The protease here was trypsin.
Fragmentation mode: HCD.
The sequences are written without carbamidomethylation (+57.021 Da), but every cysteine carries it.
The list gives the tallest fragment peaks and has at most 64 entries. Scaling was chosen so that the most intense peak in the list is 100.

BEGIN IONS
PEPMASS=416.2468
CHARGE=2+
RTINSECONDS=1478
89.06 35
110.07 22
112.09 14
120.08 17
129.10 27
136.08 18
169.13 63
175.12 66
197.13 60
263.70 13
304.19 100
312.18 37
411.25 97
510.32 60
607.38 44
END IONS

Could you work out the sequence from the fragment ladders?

At charge 2+, a precursor m/z of 416.2468 gives a neutral mass of 830.479 Da.

y-ion series, C-terminus onward, starting at 19.018 (water plus a proton):
y1 175.12: +156.10 = R
y2 312.18: +137.06 = H
y3 411.25: +99.07 = V
y4 510.32: +99.07 = V
y5 607.38: +97.06 = P
From the last y ion to the whole peptide (MH+): 224.11 = perhaps H + S (order unknown)

So far the sequence reads [224.11 Da]PVVHR, with masses in place of the unread parts.

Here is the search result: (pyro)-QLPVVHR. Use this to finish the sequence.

Gap 224.11 -> (pyro)-QL (224.116)
Peptide mass: 830.476 Da (calculated).

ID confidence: 99%
Interpreted peaks: 304.19 [y5^2], 411.25 [y3], 175.12 [y1], 510.32 [y4], 197.13 [a2], 607.38 [y5], 312.18 [y2], 110.07 [imm H], 112.09 [imm R-NH3]